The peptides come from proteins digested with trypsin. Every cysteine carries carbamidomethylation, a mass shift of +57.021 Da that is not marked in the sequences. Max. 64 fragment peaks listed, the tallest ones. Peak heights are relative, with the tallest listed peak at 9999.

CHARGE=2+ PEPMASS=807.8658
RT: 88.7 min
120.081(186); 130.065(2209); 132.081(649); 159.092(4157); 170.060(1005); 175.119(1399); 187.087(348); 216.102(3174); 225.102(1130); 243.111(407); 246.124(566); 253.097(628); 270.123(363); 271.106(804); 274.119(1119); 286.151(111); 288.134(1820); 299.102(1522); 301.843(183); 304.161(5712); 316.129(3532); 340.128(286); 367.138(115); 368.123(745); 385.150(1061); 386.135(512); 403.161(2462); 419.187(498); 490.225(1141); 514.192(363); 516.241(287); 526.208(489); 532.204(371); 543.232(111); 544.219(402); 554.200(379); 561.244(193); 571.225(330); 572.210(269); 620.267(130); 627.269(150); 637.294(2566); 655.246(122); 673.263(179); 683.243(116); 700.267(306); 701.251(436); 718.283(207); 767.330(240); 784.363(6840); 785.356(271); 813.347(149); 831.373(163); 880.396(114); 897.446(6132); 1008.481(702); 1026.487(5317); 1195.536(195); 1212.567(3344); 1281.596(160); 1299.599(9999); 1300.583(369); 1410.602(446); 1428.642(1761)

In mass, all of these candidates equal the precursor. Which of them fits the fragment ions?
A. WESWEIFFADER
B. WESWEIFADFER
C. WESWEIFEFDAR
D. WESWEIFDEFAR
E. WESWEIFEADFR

WESWEIFFADER, option A. Compare the matched b and y ions: 15 for A, 13 for B, 12 for C, 12 for D and 12 for E.

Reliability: firm, 99%
Explained peaks:
120.081,F immonium
159.092,W immonium
175.119,y1
246.124,int(SW-28)
274.119,int(SW)
286.151,y2-18
288.134,a2
304.161,y2
316.129,b2
385.150,b3-18
403.161,b3
419.187,y3
490.225,y4
516.241,int(SWEI)
532.204,int(ESWE)
571.225,b4-18
620.267,y5-17
637.294,y5
700.267,b5-18
718.283,b5
767.330,y6-17
784.363,y6
831.373,b6
897.446,y7
1008.481,y8-18
1026.487,y8
1195.536,y9-17
1212.567,y9
1281.596,y10-18
1299.599,y10
1428.642,y11